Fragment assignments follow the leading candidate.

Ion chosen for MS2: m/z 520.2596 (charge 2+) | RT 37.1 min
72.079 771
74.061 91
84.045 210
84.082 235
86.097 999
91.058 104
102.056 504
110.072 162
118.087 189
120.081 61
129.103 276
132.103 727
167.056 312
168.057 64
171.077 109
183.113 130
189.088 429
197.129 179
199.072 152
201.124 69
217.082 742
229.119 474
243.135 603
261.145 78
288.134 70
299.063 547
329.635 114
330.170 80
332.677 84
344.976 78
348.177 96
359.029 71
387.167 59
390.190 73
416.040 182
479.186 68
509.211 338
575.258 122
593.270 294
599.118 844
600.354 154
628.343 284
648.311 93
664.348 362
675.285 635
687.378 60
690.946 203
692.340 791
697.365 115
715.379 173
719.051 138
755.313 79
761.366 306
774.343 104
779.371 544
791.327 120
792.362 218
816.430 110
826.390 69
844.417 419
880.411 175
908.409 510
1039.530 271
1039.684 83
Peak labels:
132.103 → y1+
261.145 → y2+
348.177 → y3+
593.270 → b5+
692.340 → b6+
779.371 → b7+
390.190 → b7++
908.409 → b8+
243.135 → y2-H2O+
330.170 → y3-H2O+
575.258 → b5-H2O+
288.134 → b5-H2O++
628.343 → b6-CH4SO+
715.379 → b7-CH4SO+
761.366 → b7-H2O+
844.417 → b8-CH4SO+
74.061 → a1+
664.348 → a6+
72.079 → imm. V
84.045 → imm. E-H2O
86.097 → imm. L/I
102.056 → imm. E
Rank 1: TRM[Oxidation]STVSEL
P(correct): 0.99
Precursor mass error: +3.0 ppm; Explained intensity: 48%; Protein match: Kinesin-like protein KIF2C (KIF2C, Q99661); Species: Homo sapiens; Neutral mass: 1038.505 Da; Order taken from the database: T1-T5

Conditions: The biological material was derived from Homo sapiens. The sample: extract: MHC class I immunoprecipitated peptides. Which protease was used? None; the peptides were measured undigested. Instrument of acquisition: orbitrap.